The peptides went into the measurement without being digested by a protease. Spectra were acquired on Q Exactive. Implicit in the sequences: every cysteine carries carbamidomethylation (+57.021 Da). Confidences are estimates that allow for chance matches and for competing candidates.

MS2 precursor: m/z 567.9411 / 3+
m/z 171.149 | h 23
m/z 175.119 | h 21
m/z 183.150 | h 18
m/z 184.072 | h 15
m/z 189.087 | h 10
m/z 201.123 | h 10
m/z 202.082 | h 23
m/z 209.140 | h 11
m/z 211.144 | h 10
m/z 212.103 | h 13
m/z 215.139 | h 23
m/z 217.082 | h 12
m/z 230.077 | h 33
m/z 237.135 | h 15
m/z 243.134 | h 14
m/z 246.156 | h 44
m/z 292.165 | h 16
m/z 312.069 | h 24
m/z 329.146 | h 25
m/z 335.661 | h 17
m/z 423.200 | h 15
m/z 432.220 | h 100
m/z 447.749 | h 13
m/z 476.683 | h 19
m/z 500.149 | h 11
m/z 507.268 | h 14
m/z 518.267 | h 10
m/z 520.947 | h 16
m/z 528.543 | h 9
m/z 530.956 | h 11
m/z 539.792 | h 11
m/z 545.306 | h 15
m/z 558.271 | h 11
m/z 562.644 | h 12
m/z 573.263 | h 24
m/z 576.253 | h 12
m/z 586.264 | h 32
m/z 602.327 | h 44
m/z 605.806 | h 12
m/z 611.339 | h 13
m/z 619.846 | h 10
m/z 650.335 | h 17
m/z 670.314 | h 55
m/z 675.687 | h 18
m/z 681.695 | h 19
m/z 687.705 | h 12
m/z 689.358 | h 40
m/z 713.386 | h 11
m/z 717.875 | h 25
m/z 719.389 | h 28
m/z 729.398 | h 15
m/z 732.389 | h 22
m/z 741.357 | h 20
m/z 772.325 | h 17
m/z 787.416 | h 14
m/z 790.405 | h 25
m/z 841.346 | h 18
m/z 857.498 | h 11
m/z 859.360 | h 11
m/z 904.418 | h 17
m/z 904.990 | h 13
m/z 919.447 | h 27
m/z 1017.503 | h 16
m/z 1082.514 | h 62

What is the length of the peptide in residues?
It has 15 residues.

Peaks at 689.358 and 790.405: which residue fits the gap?
A gap of 101.047 fits threonine (T), residue mass 101.048.

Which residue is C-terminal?
R, that is, arginine.

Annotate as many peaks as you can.
175.119 = y1 +R; 246.156 = y2 +A; 432.220 = y4 +GE; 545.306 = y5 +I; 602.327 = y6 +G; 689.358 = y7 +S; 790.405 = y8 +T; 919.447 = y9 +E; 1082.514 = y10 +Y; 605.806 = y11^2+ +K; 230.077 = b2 +ND; 329.146 = b3 +V; 202.082 = a2

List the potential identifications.
NDVYKYETSGIGEAR
Posterior probability: 0.99
Alternatives: none close

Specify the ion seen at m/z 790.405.
m/z 790.405 is labelled y8, which refers to the last 8 residues (TSGIGEAR), charge 1+.